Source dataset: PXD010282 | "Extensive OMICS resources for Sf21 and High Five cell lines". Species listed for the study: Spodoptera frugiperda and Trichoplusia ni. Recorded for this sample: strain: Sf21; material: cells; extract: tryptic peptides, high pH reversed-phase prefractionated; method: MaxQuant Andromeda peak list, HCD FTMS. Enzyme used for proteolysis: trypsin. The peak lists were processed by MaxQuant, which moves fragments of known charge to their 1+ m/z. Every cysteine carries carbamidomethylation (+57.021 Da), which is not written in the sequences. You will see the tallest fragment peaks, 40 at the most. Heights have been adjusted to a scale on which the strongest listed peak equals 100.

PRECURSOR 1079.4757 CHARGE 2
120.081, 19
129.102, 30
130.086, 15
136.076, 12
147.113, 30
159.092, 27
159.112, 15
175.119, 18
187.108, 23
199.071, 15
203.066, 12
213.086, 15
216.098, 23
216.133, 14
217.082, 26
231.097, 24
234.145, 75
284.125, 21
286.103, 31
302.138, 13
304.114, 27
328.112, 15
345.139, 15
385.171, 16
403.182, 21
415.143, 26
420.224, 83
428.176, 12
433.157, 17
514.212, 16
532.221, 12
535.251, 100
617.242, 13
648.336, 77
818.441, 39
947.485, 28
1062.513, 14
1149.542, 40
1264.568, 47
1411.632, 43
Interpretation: VSDTENTFDSDEGIIDWSK (confidence 99%)
Modified residues: none
Molecular formula: C92H136N22O38
Calculated monoisotopic mass: 2156.9386 Da
Precursor mass error: -0.8 ppm
Explained intensity: 90%
Bonds covered: 14 of 18
Source protein: RNA-binding protein 5-A (LOC118279174, A0A9R0EXV0)
Organism: Spodoptera frugiperda
Neutral mass: 2156.937 Da
Residues the ladder does not order: V1-S2, D3-T4, N6-T7, G13-I14
What each peak is: 120.081: immonium F, 129.102: y1-H2O, 130.086: y1-NH3, 147.113: y1, 159.092: immonium W, 159.112: a2, 187.108: b2, 199.071: internal-DT-H2O, 203.066: internal-SD, 213.086: internal-TE-H2O, 216.098: internal-NT, 216.133: y2-H2O, 217.082: internal-DT, 231.097: internal-TE, 234.145: y2, 284.125: b3-H2O, 286.103: internal-SDT-H2O, 304.114: internal-SDT, 345.139: internal-TEN, 385.171: b4-H2O, 403.182: b4, 420.224: y3, 433.157: internal-SDTE, 514.212: b5-H2O, 532.221: b5, 535.251: y4, 648.336: y5, 818.441: y7, 947.485: y8, 1062.513: y9, 1149.542: y10, 1264.568: y11, 1411.632: y12